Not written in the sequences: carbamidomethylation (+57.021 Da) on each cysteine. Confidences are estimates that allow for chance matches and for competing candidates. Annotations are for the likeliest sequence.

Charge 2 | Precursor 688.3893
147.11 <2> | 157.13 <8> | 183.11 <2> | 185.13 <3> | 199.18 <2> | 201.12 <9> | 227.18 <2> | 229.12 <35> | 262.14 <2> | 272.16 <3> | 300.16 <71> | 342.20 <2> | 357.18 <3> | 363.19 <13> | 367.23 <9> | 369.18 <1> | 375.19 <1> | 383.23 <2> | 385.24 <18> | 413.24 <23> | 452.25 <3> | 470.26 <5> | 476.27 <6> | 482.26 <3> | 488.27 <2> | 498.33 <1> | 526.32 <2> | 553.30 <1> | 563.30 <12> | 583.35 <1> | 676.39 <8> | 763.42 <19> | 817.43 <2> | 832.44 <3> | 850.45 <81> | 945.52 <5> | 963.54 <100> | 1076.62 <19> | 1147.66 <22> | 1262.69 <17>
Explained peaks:
m/z 963.54: y9
m/z 850.45: y8
m/z 300.16: b3
m/z 229.12: b2
m/z 413.24: b4
m/z 1147.66: y11
m/z 1076.62: y10
m/z 763.42: y7
m/z 385.24: a4
m/z 1262.69: y12
m/z 363.19: y3
m/z 563.30: y5
m/z 201.12: a2
m/z 157.13: internal AI-CO
m/z 676.39: y6
m/z 476.27: y4
m/z 945.52: y9-H2O
m/z 272.16: a3
m/z 185.13: internal AI
m/z 832.44: y8-H2O
m/z 262.14: y2
m/z 227.18: internal II
m/z 199.18: internal II-CO
m/z 147.11: y1
m/z 526.32: b5
m/z 375.19: internal SSLS
m/z 498.33: a5
Sequence: IDAIISSLSITDK (confidence 0.99)
Modified residues: none; Molecular formula: C60H106N14O22; Mass error: +2.5 ppm; Explained intensity: 93%; Bonds covered: 12 of 12

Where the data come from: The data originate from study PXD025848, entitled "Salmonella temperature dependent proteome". Origin (species): Salmonella enterica subsp. enterica serovar Typhimurium str. 14028S. Sample conditions: strain: 14028s (NCTC 12023); genotype: wild type; material: whole cell lysate; treatment: growth temperature 20 °C; medium: LB medium. Protein cleavage by trypsin. Instrument used: Q Exactive.